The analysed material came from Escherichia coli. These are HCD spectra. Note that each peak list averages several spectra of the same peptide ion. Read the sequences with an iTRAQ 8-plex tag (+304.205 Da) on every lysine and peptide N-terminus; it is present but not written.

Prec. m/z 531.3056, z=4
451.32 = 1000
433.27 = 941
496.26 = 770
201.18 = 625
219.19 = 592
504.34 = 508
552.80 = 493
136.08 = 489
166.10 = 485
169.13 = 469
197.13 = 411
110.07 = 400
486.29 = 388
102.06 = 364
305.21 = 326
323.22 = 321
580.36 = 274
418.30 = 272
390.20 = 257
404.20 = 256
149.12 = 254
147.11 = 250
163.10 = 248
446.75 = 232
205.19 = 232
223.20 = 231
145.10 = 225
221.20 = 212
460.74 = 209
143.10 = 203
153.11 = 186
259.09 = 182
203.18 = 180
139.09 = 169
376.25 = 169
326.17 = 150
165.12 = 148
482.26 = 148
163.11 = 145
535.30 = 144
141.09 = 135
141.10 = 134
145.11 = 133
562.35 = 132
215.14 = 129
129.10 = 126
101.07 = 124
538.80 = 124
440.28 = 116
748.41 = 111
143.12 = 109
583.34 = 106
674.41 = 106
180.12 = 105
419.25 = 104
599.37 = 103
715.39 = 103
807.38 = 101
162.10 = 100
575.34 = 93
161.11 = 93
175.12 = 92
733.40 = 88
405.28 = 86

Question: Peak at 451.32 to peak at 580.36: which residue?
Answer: A residue mass of 129.04, that of glutamate (E), matches the observed gap of 129.04.

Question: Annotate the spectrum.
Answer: 451.32 y1, 580.36 y2, 404.20 b4^2+, 460.74 b5^2+, 496.26 b6^2+, 552.80 b7^2+, 715.39 b10^2+, 562.35 y2-H2O, 440.28 a1, 326.17 internal-PVE, 102.06 immonium E, 110.07 immonium H, 136.08 immonium Y, 305.21 whole tag

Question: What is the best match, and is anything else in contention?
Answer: YSDHIALPVEIEK
Assignment confidence: high

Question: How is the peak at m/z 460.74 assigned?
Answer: The peak at m/z 460.74 is b5^2+: the first 5 residues (YSDHI), charge 2+.

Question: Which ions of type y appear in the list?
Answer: y1 and y2.

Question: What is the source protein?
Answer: Chaperone protein HtpG (htpG, P0A6Z3), residues 200 to 212.